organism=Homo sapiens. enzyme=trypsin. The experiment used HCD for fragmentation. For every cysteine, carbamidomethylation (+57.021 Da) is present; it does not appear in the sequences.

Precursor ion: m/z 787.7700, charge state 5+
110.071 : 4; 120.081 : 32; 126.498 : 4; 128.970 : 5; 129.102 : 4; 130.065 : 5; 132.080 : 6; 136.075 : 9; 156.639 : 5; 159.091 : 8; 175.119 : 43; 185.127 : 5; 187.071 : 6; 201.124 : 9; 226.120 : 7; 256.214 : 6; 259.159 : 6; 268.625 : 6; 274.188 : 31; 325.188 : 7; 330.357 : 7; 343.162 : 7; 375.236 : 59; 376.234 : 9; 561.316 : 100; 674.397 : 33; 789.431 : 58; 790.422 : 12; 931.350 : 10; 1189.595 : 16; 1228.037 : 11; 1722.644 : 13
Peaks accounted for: imm(H) = 110.071, imm(F) = 120.081, imm(W) = 159.091, y1 = 175.119, int. GE = 187.071, int. LS = 201.124, y2 = 274.188, y3 = 375.236, y4 = 561.316, y5 = 674.397, y6 = 789.431, y10 = 1189.595
Possible peptides:
  NLHTHHFPSPLSNNQEVSAFGEDGEGDDLDLWTVR as its M+1 isotope (0.55)
  something unlisted (0.45)
Neutral mass: 3933.814 Da (M+1 peak)